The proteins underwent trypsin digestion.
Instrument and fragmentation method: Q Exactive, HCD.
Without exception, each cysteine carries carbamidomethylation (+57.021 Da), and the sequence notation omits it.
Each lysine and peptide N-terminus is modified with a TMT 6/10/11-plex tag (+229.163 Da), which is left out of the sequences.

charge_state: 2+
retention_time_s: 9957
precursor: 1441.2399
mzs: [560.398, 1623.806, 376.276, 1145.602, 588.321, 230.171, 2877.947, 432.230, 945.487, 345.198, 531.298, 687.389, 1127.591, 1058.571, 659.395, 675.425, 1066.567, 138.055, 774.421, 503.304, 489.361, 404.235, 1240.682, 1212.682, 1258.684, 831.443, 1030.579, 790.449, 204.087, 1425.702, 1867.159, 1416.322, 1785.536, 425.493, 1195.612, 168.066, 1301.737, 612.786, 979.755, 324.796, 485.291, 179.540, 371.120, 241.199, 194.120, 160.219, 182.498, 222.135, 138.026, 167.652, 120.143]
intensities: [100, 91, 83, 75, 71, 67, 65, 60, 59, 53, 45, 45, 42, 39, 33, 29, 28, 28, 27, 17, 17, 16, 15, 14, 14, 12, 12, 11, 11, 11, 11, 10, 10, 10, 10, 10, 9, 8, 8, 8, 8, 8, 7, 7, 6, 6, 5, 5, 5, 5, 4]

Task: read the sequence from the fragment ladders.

The precursor's neutral mass is 2880.465 Da, given m/z 1441.2399 and charge 2+.

Reading the y ions from the C-terminus, with water plus a proton (19.018) as the start:
y1 376.276: +357.258 = K(+229.16)
y2 489.361: +113.085 = L/I
y3 560.398: +71.037 = A
y4 675.425: +115.027 = D
y5 790.449: +115.024 = D
y7 1066.567: +276.118 = a mass that would fit E + F
y8 1195.612: +129.045 = E
y10 1425.702: +230.090 = a mass that would fit E + T, or M + V
y12 1623.806: +198.104 = a mass that would fit P + T
MH+ - last y ion: 1257.67 = an unread stretch

b series, N-terminal end first, starting from the mass of a proton (1.007):
b1 345.198: +344.191 = D with the terminal +229.16
b2 432.230: +87.032 = S
b3 531.298: +99.068 = V
b4 588.321: +57.023 = G
b5 687.389: +99.068 = V
b6 774.421: +87.032 = S
b7 831.443: +57.022 = G
b8 945.487: +114.044 = N
b9 1058.571: +113.084 = L/I
b10 1145.602: +87.031 = S
b11 1258.684: +113.082 = L/I

These singly charged ions give only part of the sequence: DSVGVSGNLSL[gap 198.104][gap 230.090]E[gap 276.118]DDALK. Mass does not tell L from I, so L stands for either.

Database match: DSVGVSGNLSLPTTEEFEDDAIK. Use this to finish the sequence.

PT weighs 198.100, for the gap of 198.104.
TE weighs 230.090, for the gap of 230.090.
FE weighs 276.111, for the gap of 276.118.
Total: 2880.465 Da calculated, 2880.465 Da from the precursor.

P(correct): 99%
Peak labels: 230.171 (whole tag); 345.198 (b1); 376.276 (y1); 404.235 (a2); 432.230 (b2); 489.361 (y2); 503.304 (a3); 531.298 (b3); 560.398 (y3); 588.321 (b4); 659.395 (a5); 675.425 (y4); 687.389 (b5); 774.421 (b6); 790.449 (y5); 831.443 (b7); 945.487 (b8); 1030.579 (a9); 1058.571 (b9); 1066.567 (y7); 1127.591 (b10-H2O); 1145.602 (b10); 1195.612 (y8); 1240.682 (b11-H2O); 1258.684 (b11); 1425.702 (y10); 1623.806 (y12)